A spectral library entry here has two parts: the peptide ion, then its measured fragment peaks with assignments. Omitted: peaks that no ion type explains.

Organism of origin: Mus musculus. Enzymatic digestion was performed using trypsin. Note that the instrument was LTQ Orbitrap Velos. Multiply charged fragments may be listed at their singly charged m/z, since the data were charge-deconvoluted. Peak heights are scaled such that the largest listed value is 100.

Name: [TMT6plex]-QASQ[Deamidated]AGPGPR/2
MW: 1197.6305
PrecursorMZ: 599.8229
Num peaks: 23
112.087 11 imm(R-NH3)
158.093 8 y1-NH3
175.119 15 y1
230.171 100 whole tag
255.146 64 y2-NH3
272.171 11 y2
312.168 23 y3-NH3
330.235 17 a1
358.231 19 b1
409.222 52 y4-NH3
426.249 9 y4
429.270 6 b2
466.242 31 y5-NH3
483.272 10 y5
516.299 7 b3
554.305 23 y6
617.349 12 a4
645.343 48 b4
716.381 32 b5
770.374 8 y8
773.402 78 b6
841.426 25 y9
927.480 17 b8
Confidence in the match: 99%

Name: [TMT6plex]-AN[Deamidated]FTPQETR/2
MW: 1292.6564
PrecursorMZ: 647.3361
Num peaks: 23
102.056 2 imm(E)
158.093 7 y1-NH3
175.120 23 y1
226.120 9 PQ internal
230.172 26 whole tag
259.142 7 y2-NH3
273.215 6 a1
276.168 40 y2
301.209 7 b1
355.164 7 PQE internal
416.237 33 b2
563.307 18 b3
613.300 8 y5-NH3
630.325 10 y5
636.362 5 a4
638.337 5 p-H2O(2+)
664.354 39 b4
878.445 34 y7
889.470 7 b6
993.479 8 y8
1018.508 12 b7
1119.551 5 b8
1293.670 100 p
Confidence in the match: 99%

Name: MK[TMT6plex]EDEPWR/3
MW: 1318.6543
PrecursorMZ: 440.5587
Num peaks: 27
102.055 32 imm(E)
104.053 52 imm(M)
158.092 3 y1-NH3
159.093 3 imm(W)
175.119 27 y1
217.081 3 ED-CO internal
227.066 10 ED-H2O internal
230.171 42 whole tag
245.078 6 ED internal
245.159 3 b2(2+)
309.679 4 b3(2+)
344.176 3 y2-NH3
361.197 13 y2
367.189 6 b4(2+)
458.252 100 y3
487.309 9 K[TMT6plex]E internal
489.306 45 b2
569.289 11 y4-H2O
585.807 7 y7-H2O(2+)
587.295 29 y4
602.334 8 K[TMT6plex]ED internal
618.347 3 b3
702.324 21 y5
733.375 10 b4
813.353 7 y6-H2O
831.366 21 y6
1188.624 25 y7
Confidence in the match: 99%